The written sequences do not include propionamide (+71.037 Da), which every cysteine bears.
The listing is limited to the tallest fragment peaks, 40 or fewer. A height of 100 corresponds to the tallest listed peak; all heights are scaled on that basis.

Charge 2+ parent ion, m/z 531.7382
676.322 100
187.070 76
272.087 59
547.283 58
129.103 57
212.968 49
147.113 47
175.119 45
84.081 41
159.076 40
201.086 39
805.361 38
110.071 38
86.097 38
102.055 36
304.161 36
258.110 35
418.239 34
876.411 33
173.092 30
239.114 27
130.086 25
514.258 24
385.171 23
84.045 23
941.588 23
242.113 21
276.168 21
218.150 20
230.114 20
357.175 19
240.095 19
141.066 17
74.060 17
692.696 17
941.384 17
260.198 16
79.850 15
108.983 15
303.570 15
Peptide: ADAEEEAATR
Conf.: near certain
Elemental formula: C41H67N13O20
Calculated monoisotopic mass: 1061.4625 Da
Matched intensity: 45%
Backbone bonds with an ion: 7 of 9
Protein match: Cytoplasmic dynein 1 intermediate chain 2 (DYNC1I2, Q0III3)
Residues: 600-609
Organism: Bos taurus
Neutral mass: 1061.462 Da
Interpreted peaks:
676.322 100 (y6)
187.070 76 (b2)
272.087 59 (?)
547.283 58 (y5)
129.103 57 (?)
212.968 49 (?)
147.113 47 (?)
175.119 45 (y1)
84.081 41 (?)
159.076 40 (a2)
201.086 39 (?)
805.361 38 (y7)
110.071 38 (?)
86.097 38 (?)
102.055 36 (imm E)
304.161 36 (?)
258.110 35 (b3)
418.239 34 (y4)
876.411 33 (y8)
173.092 30 (?)
239.114 27 (?)
130.086 25 (?)
514.258 24 (?)
385.171 23 (?)
84.045 23 (imm E-H2O)
941.588 23 (?)
242.113 21 (?)
276.168 21 (y2)
218.150 20 (?)
230.114 20 (a3)
357.175 19 (?)
240.095 19 (b3-H2O)
141.066 17 (?)
74.060 17 (imm T)
692.696 17 (?)
941.384 17 (?)
260.198 16 (?)
79.850 15 (?)
108.983 15 (?)
303.570 15 (?)

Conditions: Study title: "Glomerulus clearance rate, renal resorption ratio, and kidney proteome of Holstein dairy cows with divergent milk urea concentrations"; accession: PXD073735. The sample was sourced from Bos taurus. Sample details: strain: German Holstein; material: kidney cortex and medulla; medium: total mixed ration, 15% crude protein. The peptides come from proteins digested with trypsin. Instrument for these spectra: Q Exactive HF.